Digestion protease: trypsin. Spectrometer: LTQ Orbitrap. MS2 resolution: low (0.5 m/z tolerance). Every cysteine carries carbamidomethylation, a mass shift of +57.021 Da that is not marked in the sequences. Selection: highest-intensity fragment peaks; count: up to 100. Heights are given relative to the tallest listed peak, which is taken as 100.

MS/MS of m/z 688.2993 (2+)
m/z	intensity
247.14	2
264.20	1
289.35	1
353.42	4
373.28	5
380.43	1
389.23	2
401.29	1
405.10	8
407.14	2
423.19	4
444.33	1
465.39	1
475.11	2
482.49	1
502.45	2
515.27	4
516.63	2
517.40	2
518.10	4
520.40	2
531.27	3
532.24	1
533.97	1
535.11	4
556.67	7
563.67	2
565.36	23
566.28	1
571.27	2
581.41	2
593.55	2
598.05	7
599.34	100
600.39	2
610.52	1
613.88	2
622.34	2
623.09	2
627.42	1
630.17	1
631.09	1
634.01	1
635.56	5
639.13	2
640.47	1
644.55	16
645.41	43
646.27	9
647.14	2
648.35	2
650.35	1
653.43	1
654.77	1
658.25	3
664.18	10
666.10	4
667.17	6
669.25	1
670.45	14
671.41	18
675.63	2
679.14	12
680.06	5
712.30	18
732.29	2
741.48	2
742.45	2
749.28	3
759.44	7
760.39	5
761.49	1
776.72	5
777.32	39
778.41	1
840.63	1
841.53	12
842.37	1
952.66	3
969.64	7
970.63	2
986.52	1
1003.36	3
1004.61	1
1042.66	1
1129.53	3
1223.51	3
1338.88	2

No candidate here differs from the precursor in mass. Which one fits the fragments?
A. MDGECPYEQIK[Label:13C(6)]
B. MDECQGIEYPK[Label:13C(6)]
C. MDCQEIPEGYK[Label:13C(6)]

It's C: MDCQEIPEGYK[Label:13C(6)].

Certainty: very strong
Peak assignments:
y3 373.28
y5 599.34
y6 712.30
y7 841.53
y8 969.64
y9 1129.53
y9^2+ 565.36
b2 247.14
b4 535.11
b5 664.18
b6 777.32
b8 1003.36
b10 1223.51
y5-H2O 581.41
b4-NH3 518.10
b6-H2O 759.44
a6 749.28
parent-H2O^2+ 679.14
y5 iso1 600.39
b6 iso1 778.41
y7 iso1 842.37
y8 iso1 970.63